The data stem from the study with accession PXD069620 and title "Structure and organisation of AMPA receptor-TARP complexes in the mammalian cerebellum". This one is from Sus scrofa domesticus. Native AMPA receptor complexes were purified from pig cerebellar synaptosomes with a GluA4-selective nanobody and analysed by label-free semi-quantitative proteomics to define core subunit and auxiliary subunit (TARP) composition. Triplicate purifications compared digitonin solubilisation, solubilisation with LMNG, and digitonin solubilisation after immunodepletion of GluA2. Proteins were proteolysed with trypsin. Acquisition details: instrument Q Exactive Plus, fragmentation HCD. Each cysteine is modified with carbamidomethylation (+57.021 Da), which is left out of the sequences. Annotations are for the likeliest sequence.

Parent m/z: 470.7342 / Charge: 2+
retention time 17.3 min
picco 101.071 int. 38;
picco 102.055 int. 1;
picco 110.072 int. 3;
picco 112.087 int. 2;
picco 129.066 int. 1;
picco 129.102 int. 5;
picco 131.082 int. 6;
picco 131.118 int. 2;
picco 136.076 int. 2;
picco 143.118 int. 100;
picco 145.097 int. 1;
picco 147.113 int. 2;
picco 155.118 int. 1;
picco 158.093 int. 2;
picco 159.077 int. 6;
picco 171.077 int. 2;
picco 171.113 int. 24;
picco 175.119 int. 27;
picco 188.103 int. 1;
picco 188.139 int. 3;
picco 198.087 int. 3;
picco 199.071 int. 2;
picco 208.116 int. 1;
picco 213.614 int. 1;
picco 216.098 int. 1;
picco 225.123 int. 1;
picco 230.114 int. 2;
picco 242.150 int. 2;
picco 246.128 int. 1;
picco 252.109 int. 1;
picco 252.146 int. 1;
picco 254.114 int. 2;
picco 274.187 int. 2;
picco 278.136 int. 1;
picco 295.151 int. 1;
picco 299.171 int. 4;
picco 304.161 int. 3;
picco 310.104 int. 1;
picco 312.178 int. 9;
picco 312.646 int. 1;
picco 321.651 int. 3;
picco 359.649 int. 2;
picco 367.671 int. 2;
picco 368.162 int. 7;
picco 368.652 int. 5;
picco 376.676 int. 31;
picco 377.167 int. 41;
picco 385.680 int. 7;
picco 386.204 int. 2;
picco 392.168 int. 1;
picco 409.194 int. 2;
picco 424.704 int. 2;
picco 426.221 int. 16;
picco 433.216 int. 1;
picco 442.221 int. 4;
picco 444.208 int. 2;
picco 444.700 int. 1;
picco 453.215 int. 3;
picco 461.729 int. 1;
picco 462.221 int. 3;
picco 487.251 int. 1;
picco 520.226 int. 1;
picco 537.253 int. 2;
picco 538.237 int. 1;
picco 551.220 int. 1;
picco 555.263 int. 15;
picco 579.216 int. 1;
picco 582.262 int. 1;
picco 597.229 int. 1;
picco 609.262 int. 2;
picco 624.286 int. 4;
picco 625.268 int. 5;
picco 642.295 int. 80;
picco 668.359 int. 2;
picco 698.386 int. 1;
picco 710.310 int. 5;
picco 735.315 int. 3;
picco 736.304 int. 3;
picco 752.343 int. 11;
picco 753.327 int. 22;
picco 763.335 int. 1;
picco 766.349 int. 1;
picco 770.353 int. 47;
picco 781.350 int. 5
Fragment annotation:
175.12 y1 +R
312.18 y2 +H
426.22 y3 +N
555.26 y4 +E
278.14 y4²⁺
642.30 y5 +S
321.65 y5²⁺
770.35 y6 +Q
385.68 y6²⁺
442.22 y7²⁺ +L
171.11 b2 +GL
299.17 b3 +Q
386.20 b4 +S
766.35 b7 +ENH
158.09 y1-NH3
295.15 y2-NH3
409.19 y3-NH3
537.25 y4-H2O
538.24 y4-NH3
624.29 y5-H2O
625.27 y5-NH3
312.65 y5-H2O²⁺
752.34 y6-H2O
753.33 y6-NH3
376.68 y6-H2O²⁺
377.17 y6-NH3²⁺
433.22 y7-H2O²⁺
143.12 a2
461.73 precursor-H2O²⁺
462.22 precursor-NH3²⁺
188.10 int QS-CO
198.09 int QS-H2O
216.10 int QS
242.15 int LQ
252.11 int NH
101.07 imm. Q
102.06 imm. E
110.07 imm. H
112.09 imm. R-NH3
Putative peptide: GLQSENHR (confident, 99%)
Modifications: none
Molecular formula: C37H61N15O14
Intensity explained: 83%
Backbone bonds with an ion: 7 of 7
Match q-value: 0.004
Neutral mass: 939.454 Da